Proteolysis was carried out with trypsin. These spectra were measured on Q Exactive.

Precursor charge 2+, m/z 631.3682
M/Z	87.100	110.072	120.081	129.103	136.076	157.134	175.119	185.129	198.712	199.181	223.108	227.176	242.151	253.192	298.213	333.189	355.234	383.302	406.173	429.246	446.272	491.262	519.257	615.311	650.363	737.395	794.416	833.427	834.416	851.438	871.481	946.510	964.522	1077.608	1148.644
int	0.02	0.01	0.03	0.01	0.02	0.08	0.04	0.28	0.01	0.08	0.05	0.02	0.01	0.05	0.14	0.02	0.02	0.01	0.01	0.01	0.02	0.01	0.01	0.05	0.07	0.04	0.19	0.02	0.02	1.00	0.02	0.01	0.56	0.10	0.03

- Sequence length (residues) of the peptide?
  It contains 13 residues.

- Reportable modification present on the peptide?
  No modifications to list.

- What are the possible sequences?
  IAIIGGSGFIGTR, probability 99%

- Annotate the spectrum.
  851.44 = y9, 964.52 = y10, 185.13 = b2, 794.42 = y8, 298.21 = b3, 1077.61 = y11, 157.13 = a2, 199.18 = internal II-CO, 650.36 = y6, 737.40 = y7, 175.12 = y1, 1148.64 = y12, 120.08 = Imm-F, 833.43 = y9-H2O, 333.19 = y3, 834.42 = y9-NH3, 227.18 = internal II, 355.23 = internal AIIG, 446.27 = y4, 429.25 = y4-NH3, 946.51 = y10-H2O

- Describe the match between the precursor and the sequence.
  The m/z calculates to 631.3668, so the error is +2.2 ppm.